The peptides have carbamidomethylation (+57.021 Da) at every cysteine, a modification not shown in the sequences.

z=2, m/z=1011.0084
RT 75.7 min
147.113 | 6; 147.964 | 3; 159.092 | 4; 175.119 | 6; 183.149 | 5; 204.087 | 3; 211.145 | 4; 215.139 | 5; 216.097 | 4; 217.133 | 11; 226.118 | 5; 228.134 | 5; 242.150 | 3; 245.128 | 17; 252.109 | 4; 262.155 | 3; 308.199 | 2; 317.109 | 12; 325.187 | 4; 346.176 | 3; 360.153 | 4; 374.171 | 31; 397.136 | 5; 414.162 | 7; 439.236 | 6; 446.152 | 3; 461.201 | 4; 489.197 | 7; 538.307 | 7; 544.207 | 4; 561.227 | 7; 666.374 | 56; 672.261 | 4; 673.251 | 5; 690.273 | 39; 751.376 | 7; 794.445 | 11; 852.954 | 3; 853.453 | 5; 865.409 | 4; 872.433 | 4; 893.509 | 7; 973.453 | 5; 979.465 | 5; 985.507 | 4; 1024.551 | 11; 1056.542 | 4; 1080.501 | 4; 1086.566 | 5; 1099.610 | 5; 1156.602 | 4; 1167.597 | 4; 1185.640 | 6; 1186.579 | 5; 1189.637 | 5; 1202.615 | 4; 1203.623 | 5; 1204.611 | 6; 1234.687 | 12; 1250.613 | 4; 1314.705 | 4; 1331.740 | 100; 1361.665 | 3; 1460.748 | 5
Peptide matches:
  SNDPFEPPIMVGNYLTVK	99%
Chemical formula: C92H141N21O28S | Intensity explained: 72% | Cleavages seen: 9 of 17 | Species: Psylliodes chrysocephalus | Neutral mass: 2020.002 Da | Order taken from the database: S1-D3, P8-I9, G12-V17
Labelled peaks: 147.113 -> y1+; 183.149 -> int(PI-CO); 211.145 -> int(PI); 215.139 -> int(LT); 217.133 -> int(PF-CO); 245.128 -> int(PF); 308.199 -> int(PPI); 317.109 -> b3+; 360.153 -> int(DPF); 374.171 -> int(PFE); 397.136 -> b4-NH3+; 414.162 -> b4+; 439.236 -> int(PPIM); 489.197 -> int(DPFE); 538.307 -> int(PPIMV); 544.207 -> b5-NH3+; 561.227 -> b5+; 666.374 -> y12++; 672.261 -> b6-H2O+; 673.251 -> b6-NH3+; 690.273 -> b6+; 794.445 -> y7+; 852.954 -> y15++; 853.453 -> y15++ isotope; 893.509 -> y8+; 1024.551 -> y9+; 1234.687 -> y11+; 1314.705 -> y12-NH3+; 1331.740 -> y12+

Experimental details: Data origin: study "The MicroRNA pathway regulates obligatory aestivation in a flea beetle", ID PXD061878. The sample comes from Psylliodes chrysocephalus. Experimental condition: material: whole body, adult females (pool of 4). Proteolysis: trypsin. Instrument: Q Exactive (fragmentation by HCD).